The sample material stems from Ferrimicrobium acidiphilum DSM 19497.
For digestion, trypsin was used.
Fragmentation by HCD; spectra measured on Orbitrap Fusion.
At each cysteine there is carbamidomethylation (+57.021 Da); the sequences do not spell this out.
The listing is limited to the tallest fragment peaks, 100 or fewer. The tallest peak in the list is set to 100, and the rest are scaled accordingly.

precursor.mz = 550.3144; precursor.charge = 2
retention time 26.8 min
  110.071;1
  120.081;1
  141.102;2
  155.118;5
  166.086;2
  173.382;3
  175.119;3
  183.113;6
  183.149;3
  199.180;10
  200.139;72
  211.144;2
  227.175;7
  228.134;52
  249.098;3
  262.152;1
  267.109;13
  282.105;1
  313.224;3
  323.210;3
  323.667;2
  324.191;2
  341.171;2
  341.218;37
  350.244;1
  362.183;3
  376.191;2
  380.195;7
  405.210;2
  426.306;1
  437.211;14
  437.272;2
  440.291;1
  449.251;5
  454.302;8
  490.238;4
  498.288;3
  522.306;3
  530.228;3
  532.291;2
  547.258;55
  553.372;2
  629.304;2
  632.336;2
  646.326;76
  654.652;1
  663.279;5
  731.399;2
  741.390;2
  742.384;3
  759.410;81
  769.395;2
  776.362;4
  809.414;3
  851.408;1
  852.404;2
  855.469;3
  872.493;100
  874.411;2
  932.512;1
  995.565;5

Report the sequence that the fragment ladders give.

With m/z 550.3144 and charge 2+, the precursor has a neutral mass of 1098.614 Da.

y series, read from the C-terminus, beginning at water plus a proton (19.018):
y1 175.119: +156.101 = R
y2 262.152: +87.033 = S
y3 376.191: +114.039 = N
y4 490.238: +114.047 = N
y5 547.258: +57.020 = G
y6 646.326: +99.068 = V
y7 759.410: +113.084 = L/I
y8 872.493: +113.083 = L/I
Going from the last y ion to the whole peptide (MH+): 227.13 = possibly A + R, or L/I + N, or Q + V (order not shown)

Series: b; read from: N-terminus; start: a proton (1.007):
b2 228.134: +227.127 = possibly A + R, or L/I + N, or Q + V (order not shown)
b3 341.218: +113.084 = L/I
b4 454.302: +113.084 = L/I
b5 553.372: +99.070 = V

These steps get as far as <gap 227.127>LLVGNNSR, leaving the gaps open. I and L are not distinguished.

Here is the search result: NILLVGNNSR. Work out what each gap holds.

NI accounts for the 227.127 gap (calc. 227.127).
Peptide mass: 1098.615 Da (calculated).

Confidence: high, 99%
Interpreted peaks: 175.12 y1; 199.18 int(IL-CO); 200.14 a2; 227.18 int(IL); 228.13 b2; 262.15 y2; 313.22 a3; 323.21 b3-H2O; 323.67 y6²⁺; 324.19 b3-NH3; 341.22 b3; 376.19 y3; 426.31 a4; 437.27 b4-NH3; 454.30 b4; 490.24 y4; 530.23 y5-NH3; 547.26 y5; 553.37 b5; 629.30 y6-NH3; 646.33 y6; 742.38 y7-NH3; 759.41 y7; 855.47 y8-NH3; 872.49 y8